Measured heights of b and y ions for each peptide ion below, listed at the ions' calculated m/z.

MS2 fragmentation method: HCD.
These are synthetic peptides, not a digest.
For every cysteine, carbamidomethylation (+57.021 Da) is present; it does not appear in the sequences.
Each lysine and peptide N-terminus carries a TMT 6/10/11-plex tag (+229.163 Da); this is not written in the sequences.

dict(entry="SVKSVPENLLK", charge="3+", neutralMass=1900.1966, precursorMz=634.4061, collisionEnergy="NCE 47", peak_list={317.20: (60, "b1"), 376.28: (100, "y1"), 387.27: (43, "b3(2+)"), 416.27: (38, "b2"), 430.78: (83, "b4(2+)"), 480.32: (38, "b5(2+)"), 489.36: (53, "y2"), 528.84: (2, "b6(2+)"), 593.37: (17, "b7(2+)"), 602.44: (14, "y3"), 650.39: (17, "b8(2+)"), 716.49: (14, "y4"), 773.53: (24, "b3"), 845.53: (6, "y5"), 860.56: (17, "b4"), 942.58: (20, "y6"), 959.63: (6, "b5"), 1128.68: (2, "y8"), 1185.72: (2, "b7"), 1299.77: (2, "b8")})

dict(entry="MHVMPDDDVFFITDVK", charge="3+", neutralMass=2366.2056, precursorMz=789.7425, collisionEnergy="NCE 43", peak_list={249.64: (9, "b2(2+)"), 299.17: (17, "b3(2+)"), 361.21: (33, "b1"), 364.69: (7, "b4(2+)"), 376.28: (61, "y1"), 413.22: (1, "b5(2+)"), 470.73: (4, "b6(2+)"), 475.34: (72, "y2"), 498.27: (100, "b2"), 528.25: (7, "b7(2+)"), 585.76: (58, "b8(2+)"), 590.37: (24, "y3"), 597.34: (95, "b3"), 635.29: (3, "b9(2+)"), 691.42: (39, "y4"), 728.38: (88, "b4"), 804.50: (13, "y5"), 940.46: (2, "b6"), 951.57: (5, "y6"), 1055.49: (2, "b7"), 1170.51: (11, "b8"), 1269.58: (2, "b9")})

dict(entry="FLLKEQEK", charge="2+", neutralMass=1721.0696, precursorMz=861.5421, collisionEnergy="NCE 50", peak_list={376.28: (13, "y1"), 377.24: (100, "b1"), 480.84: (1, "b4(2+)"), 490.32: (57, "b2"), 505.32: (5, "y2"), 603.41: (19, "b3"), 633.38: (4, "y3"), 762.42: (4, "y4"), 960.66: (4, "b4"), 1089.71: (2, "b5")})

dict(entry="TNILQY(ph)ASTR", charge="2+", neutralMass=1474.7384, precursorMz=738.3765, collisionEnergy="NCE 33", peak_list={175.12: (100, "y1"), 276.17: (35, "y2"), 331.22: (64, "b1"), 363.20: (21, "y3"), 434.24: (17, "y4"), 445.26: (69, "b2"), 558.34: (94, "b3"), 671.43: (97, "b4"), 677.27: (25, "y5"), 799.49: (64, "b5"), 805.32: (27, "y6"), 918.41: (75, "y7"), 1031.49: (26, "y8"), 1042.52: (24, "b6"), 1113.55: (32, "b7"), 1145.54: (39, "y9"), 1200.59: (13, "b8"), 1301.63: (24, "b9")})

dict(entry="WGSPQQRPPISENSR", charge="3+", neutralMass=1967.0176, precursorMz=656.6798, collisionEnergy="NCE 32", peak_list={175.12: (3, "y1"), 376.19: (4, "y3"), 416.25: (2, "b1"), 450.23: (7, "y8(2+)"), 535.29: (18, "b7(2+)"), 560.30: (7, "b3"), 592.27: (1, "y5"), 656.34: (39, "y11(2+)"), 657.36: (100, "b4"), 688.89: (3, "b10(2+)"), 704.87: (3, "y12(2+)"), 705.35: (2, "y6"), 732.40: (3, "b11(2+)"), 776.89: (8, "y14(2+)"), 785.41: (4, "b5"), 796.92: (7, "b12(2+)"), 802.41: (3, "y7"), 853.94: (5, "b13(2+)"), 897.46: (6, "b14(2+)"), 899.46: (19, "y8"), 913.47: (1, "b6")})

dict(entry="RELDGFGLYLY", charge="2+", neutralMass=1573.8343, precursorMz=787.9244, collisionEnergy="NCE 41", peak_list={182.08: (15, "y1"), 295.17: (11, "y2"), 386.27: (10, "b1"), 400.73: (12, "b5(2+)"), 474.26: (21, "b6(2+)"), 502.77: (100, "b7(2+)"), 515.31: (6, "b2"), 559.31: (36, "b8(2+)"), 628.40: (6, "b3"), 640.85: (8, "b9(2+)"), 743.42: (77, "b4"), 800.45: (10, "b5"), 947.51: (10, "b6"), 1004.54: (95, "b7"), 1117.62: (33, "b8"), 1280.68: (8, "b9")})

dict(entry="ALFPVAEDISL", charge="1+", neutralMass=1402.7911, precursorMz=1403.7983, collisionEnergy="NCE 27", peak_list={301.21: (11, "b1"), 414.29: (33, "b2"), 561.36: (100, "b3"), 658.41: (3, "b4"), 757.48: (37, "b5"), 828.52: (28, "b6"), 843.45: (28, "y8"), 957.56: (29, "b7"), 990.51: (9, "y9"), 1072.59: (68, "b8"), 1103.60: (3, "y10"), 1185.67: (56, "b9"), 1272.70: (24, "b10")})

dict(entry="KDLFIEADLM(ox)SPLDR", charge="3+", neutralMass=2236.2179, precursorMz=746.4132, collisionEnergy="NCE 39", peak_list={175.12: (38, "y1"), 290.15: (2, "y2"), 294.22: (4, "b1(2+)"), 351.73: (100, "b2(2+)"), 403.23: (1, "y3"), 408.27: (36, "b3(2+)"), 481.81: (61, "b4(2+)"), 500.28: (15, "y4"), 538.35: (31, "b5(2+)"), 587.31: (14, "y5"), 587.43: (2, "b1"), 602.87: (40, "b6(2+)"), 638.39: (14, "b7(2+)"), 695.90: (73, "b8(2+)"), 702.46: (8, "b2"), 734.35: (3, "y6"), 752.44: (11, "b9(2+)"), 815.54: (4, "b3"), 825.96: (3, "b10(2+)"), 847.43: (4, "y7"), 962.61: (8, "b4"), 1033.50: (3, "y9"), 1075.69: (2, "b5"), 1162.54: (1, "y10"), 1204.73: (1, "b6"), 1390.80: (2, "b8")})

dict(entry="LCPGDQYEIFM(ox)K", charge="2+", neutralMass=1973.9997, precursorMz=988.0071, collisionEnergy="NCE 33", peak_list={343.25: (72, "b1"), 376.28: (46, "y1"), 503.28: (100, "b2"), 523.31: (7, "y2"), 657.36: (5, "b4"), 670.38: (13, "y3"), 772.39: (89, "b5"), 900.44: (23, "b6"), 1063.51: (10, "b7"), 1192.55: (30, "b8"), 1203.63: (6, "y7"), 1305.63: (24, "b9"), 1452.70: (7, "b10"), 1472.73: (6, "y10")})

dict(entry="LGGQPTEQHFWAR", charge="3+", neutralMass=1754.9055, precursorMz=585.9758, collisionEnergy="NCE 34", peak_list={175.12: (15, "y1"), 246.16: (7, "y2"), 343.25: (9, "b1"), 358.68: (19, "y5(2+)"), 400.28: (6, "b2"), 432.24: (21, "y3"), 457.30: (25, "b3"), 537.76: (3, "y8(2+)"), 579.30: (40, "y4"), 585.36: (100, "b4"), 589.31: (7, "b9(2+)"), 662.85: (5, "b10(2+)"), 716.36: (31, "y5"), 783.46: (7, "b6"), 791.40: (2, "b12(2+)"), 844.42: (20, "y6"), 912.50: (10, "b7"), 973.46: (16, "y7"), 1040.56: (10, "b8"), 1074.51: (6, "y8"), 1171.56: (8, "y9")})